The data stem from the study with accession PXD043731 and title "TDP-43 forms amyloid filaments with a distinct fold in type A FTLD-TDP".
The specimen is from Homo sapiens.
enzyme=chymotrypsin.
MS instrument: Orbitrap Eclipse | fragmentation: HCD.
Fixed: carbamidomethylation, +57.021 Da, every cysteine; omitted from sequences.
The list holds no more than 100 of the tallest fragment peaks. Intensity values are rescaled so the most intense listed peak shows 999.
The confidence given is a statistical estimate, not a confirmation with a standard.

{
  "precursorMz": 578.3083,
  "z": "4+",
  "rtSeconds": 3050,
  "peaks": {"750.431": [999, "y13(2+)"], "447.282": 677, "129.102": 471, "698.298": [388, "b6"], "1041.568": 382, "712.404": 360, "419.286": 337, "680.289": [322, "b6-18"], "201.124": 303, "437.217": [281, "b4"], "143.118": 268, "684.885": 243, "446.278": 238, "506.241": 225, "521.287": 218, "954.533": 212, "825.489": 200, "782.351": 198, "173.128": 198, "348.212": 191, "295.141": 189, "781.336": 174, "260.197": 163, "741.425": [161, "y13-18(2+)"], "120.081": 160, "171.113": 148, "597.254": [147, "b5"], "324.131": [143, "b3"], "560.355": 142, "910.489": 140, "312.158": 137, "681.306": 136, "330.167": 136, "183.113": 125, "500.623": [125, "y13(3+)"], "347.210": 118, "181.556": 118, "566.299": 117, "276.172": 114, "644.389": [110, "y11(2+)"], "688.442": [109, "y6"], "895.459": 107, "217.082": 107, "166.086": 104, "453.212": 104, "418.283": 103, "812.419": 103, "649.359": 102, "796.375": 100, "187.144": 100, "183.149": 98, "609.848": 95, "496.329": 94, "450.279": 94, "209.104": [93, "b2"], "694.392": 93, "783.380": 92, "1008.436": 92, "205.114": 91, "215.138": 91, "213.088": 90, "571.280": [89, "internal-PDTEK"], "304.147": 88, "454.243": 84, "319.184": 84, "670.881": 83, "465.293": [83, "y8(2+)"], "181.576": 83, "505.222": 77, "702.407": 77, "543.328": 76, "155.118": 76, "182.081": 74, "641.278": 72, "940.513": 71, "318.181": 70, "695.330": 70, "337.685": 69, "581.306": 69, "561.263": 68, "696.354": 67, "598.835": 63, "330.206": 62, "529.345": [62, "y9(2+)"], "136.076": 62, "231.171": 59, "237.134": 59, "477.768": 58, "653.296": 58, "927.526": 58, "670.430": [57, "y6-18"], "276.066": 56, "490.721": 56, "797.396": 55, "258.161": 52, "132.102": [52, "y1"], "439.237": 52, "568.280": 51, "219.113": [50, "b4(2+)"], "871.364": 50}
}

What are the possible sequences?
{"HADICTLPDTEKQIKKQTAL": "99%"}